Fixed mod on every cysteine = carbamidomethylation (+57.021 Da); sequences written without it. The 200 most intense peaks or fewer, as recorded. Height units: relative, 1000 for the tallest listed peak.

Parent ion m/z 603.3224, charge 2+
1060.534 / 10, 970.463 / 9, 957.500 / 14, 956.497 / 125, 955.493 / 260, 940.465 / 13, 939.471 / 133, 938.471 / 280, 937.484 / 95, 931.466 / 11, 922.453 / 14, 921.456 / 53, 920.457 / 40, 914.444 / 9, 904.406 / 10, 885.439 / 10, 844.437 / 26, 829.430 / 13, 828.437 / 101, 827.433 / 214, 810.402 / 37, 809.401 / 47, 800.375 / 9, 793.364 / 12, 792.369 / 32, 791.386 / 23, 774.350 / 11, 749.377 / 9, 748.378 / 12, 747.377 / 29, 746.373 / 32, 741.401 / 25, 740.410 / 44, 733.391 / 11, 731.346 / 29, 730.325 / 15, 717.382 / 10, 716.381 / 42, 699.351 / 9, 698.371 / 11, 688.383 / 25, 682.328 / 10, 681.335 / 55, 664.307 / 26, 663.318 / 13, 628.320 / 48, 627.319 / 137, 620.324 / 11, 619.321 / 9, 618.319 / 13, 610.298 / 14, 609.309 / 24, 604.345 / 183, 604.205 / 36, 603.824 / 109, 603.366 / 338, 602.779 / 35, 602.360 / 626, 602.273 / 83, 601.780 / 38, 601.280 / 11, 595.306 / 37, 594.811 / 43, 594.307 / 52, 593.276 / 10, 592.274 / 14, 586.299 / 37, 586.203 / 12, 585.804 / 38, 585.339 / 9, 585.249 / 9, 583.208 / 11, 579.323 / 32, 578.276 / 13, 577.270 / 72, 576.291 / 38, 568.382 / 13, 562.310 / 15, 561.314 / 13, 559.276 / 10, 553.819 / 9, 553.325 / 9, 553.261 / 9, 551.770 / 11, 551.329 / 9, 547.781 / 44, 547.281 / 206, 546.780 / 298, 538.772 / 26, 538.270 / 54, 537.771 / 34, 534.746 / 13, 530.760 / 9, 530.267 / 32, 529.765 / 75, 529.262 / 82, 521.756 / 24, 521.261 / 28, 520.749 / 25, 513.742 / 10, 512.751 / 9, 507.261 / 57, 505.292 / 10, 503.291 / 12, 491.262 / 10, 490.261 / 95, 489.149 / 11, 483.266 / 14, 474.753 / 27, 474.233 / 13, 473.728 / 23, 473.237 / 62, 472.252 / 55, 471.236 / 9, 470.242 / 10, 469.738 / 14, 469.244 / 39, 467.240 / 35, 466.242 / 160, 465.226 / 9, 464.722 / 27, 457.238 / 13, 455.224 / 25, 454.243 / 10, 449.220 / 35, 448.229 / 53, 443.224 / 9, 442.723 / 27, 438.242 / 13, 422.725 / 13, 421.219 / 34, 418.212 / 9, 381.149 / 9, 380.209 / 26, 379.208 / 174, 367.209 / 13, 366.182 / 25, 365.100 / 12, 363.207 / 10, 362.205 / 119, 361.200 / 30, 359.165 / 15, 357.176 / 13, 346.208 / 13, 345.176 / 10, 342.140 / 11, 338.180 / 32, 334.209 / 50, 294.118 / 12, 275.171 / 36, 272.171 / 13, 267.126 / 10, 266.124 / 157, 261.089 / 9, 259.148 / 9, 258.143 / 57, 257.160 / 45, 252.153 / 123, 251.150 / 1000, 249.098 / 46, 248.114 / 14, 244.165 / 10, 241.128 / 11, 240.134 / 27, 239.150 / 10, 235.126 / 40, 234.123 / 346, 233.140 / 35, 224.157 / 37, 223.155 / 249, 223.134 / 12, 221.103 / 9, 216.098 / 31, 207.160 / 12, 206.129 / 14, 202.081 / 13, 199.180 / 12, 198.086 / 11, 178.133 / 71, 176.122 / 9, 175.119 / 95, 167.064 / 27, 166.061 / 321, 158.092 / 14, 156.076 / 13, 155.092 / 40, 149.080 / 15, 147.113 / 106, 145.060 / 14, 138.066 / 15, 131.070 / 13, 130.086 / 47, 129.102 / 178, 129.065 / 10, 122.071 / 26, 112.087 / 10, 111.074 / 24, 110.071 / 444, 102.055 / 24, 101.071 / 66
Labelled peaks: 101.071: imm. Q, 110.071: imm. H, 111.074: imm. H isotope, 129.102: y1-H2O, 130.086: y1-NH3, 147.113: y1, 198.086: int QS-H2O, 216.098: int QS, 223.155: a2, 224.157: a2 isotope, 233.140: b2-H2O, 251.150: b2, 252.153: b2 isotope, 257.160: y2-H2O, 258.143: y2-NH3, 259.148: y2-NH3 isotope, 266.124: int HQ, 267.126: int HQ isotope, 275.171: y2, 338.180: int SLH, 345.176: y3-NH3, 361.200: b3-H2O, 362.205: y3, 363.207: y3 isotope, 379.208: b3, 380.209: b3 isotope, 422.725: b7++, 438.242: a4, 448.229: b4-H2O, 457.238: b8-H2O++, 466.242: b4, 467.240: b4 isotope, 469.244: y8-H2O++, 469.738: y8-NH3++, 470.242: y8-NH3++ isotope, 472.252: y4-H2O, 473.237: y4-NH3, 490.261: y4, 491.262: y4 isotope, 521.261: b9-H2O++, 537.771: y9-H2O++, 538.270: y9-NH3++, 538.772: y9-NH3++ isotope, 546.780: y9++, 547.281: y9++ isotope, 547.781: y9++ 2nd isotope, 551.329: a5, 561.314: b5-H2O, 579.323: b5, 609.309: y5-H2O, 610.298: y5-NH3, 627.319: y5, 628.320: y5 isotope, 688.383: a6, 698.371: b6-H2O, 699.351: b6-NH3, 716.381: b6, 717.382: b6 isotope, 740.410: y6, 827.433: y7, 828.437: y7 isotope, 844.437: b7, 914.444: b8-NH3, 931.466: b8, 937.484: y8-H2O, 938.471: y8-NH3, 939.471: y8-NH3 isotope, 955.493: y8, 956.497: y8 isotope, 957.500: y8 2nd isotope
Leading candidate: LHQSLHQSQK (confidence 0.99)
Mods: none | Elemental formula: C51H84N18O16 | Theoretical neutral mass: 1204.6313 Da | Bond coverage: 9 of 9 | Source protein: Zinc finger and BTB domain-containing protein 11 (ZBTB11, O95625) | Position in protein: 696-705 | Precursor neutral mass: 1204.630 Da

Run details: Sample species: Homo sapiens. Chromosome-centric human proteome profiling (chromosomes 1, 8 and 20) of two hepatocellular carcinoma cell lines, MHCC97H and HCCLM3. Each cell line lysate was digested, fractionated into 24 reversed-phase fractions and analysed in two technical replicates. Sample details: run type: fraction series; strain: MHCC97H; material: cells; health: hepatocellular carcinoma; method: Q Exactive, data-dependent LC-MS/MS. Peptide fragmentation: HCD.